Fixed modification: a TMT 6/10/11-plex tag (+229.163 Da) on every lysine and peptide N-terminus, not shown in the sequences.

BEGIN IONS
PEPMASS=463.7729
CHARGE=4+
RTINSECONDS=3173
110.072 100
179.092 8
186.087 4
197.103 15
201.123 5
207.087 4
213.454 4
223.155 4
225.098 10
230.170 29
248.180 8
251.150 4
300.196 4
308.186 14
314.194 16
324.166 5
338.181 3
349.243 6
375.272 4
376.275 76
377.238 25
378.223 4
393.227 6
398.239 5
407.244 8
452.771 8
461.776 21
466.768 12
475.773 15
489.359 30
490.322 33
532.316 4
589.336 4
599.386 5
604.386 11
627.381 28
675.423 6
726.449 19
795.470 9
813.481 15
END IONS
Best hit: FIHVSHLNADIK
Conf.: 0.99
Modified residues: only the fixed ones
Formula: C80[13C]8H140N20[15N]2O21
Monoisotopic mass: 1851.0772 Da
Error: -8.0 ppm
Neutral mass: 1851.062 Da
Peak assignments: 110.072 H immonium, 186.087 int(NA), 197.103 int(SH-CO), 207.087 int(SH-H2O), 223.155 int(IH-CO), 225.098 int(SH), 230.170 intact tag, 251.150 int(IH), 314.194 b3++, 324.166 int(HVS), 338.181 int(SHL), 349.243 a1, 376.275 y1, 377.238 b1, 393.227 b8+++, 398.239 b5-H2O++, 407.244 b5++, 466.768 b6-H2O++, 475.773 b6++, 489.359 y2, 490.322 b2, 532.316 b7++, 589.336 b8++, 599.386 a3, 604.386 y3, 627.381 b3, 675.423 y4, 726.449 b4, 795.470 b5-H2O, 813.481 b5

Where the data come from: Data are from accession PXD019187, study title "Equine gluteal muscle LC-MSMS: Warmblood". The sample was obtained from Equus caballus. Digestion protease: trypsin. Instrument: Q Exactive HF.